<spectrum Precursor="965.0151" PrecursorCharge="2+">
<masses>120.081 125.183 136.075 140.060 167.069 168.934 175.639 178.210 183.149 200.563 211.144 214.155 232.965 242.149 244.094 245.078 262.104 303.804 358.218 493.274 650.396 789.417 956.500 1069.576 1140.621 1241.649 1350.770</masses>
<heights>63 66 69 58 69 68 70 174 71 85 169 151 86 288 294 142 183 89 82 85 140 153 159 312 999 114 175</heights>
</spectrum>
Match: AGQPHPPGTLIAPLFGLQD, 0.90
PTMs: none | Monoisotopic mass: 1928.0156 Da | Share of listed intensity explained: 72% | Backbone bonds with an ion: 5 of 18 | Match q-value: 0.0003 | Species: Trichoplusia ni | Precursor neutral mass: 1928.016 Da | Order not shown by the fragments: A1-L10, P13-L14, F15-L17, Q18-D19
Labelled peaks: 120.08 immonium F, 183.15 int(PL-CO), 211.14 int(PL), 214.16 int(LQ-CO), 242.15 int(LQ), 244.09 y(2)-H2O, 245.08 y(2)-NH3, 262.10 y(2), 789.42 y(7), 956.50 b(10), 1069.58 b(11), 1140.62 b(12), 1350.77 b(14)

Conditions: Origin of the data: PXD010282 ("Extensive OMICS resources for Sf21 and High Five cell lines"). Species in the dataset: Spodoptera frugiperda and Trichoplusia ni. Sample conditions: strain: High Five; material: cells; extract: tryptic peptides, high pH reversed-phase prefractionated; method: MaxQuant Andromeda peak list, HCD FTMS. Cleaved with trypsin. The software merged each recognised isotope cluster into one peak at charge 1.